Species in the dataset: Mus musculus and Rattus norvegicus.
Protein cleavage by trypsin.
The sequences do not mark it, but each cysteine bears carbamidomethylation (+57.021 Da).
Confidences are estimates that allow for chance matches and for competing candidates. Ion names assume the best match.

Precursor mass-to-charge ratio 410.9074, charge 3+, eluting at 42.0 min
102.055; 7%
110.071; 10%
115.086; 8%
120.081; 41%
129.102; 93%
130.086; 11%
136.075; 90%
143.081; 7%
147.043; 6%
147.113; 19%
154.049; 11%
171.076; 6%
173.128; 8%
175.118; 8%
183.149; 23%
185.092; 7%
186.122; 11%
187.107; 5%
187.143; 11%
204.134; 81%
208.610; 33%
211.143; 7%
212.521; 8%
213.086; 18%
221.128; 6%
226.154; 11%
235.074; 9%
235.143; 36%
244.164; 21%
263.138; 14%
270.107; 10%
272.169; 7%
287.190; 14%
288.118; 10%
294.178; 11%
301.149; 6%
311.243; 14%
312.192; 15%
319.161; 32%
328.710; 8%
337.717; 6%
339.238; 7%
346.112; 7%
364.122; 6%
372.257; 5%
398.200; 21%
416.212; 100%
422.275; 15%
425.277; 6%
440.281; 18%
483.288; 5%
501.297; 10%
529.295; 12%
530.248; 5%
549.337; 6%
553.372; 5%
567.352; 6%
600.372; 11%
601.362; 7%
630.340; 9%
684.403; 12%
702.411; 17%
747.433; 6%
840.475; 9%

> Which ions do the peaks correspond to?
147.113 = y1 +K | 204.134 = y2 +G | 319.161 = y3 +D | 416.212 = y4 +P | 208.610 = y4^2 | 529.295 = y5 +L | 630.340 = y6 +T | 840.475 = y8 +PI | 263.138 = b2 +YV | 601.362 = b5 +KPI | 702.411 = b6 +T | 129.102 = y1-H2O | 130.086 = y1-NH3 | 186.122 = y2-H2O | 187.107 = y2-NH3 | 301.149 = y3-H2O | 398.200 = y4-H2O | 684.403 = b6-H2O | 235.143 = a2 | 183.149 = internal-PI-CO | 185.092 = internal-PD-CO | 211.143 = internal-PI | 213.086 = internal-PD | 226.154 = internal-KP | 270.107 = internal-PDG | 294.178 = internal-PIT-H2O | 312.192 = internal-PIT | 339.238 = internal-KPI | 425.277 = internal-PITL | 440.281 = internal-KPIT | 136.075 = Y immonium

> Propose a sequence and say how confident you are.
YVKPITLPDGK (prob. 0.99)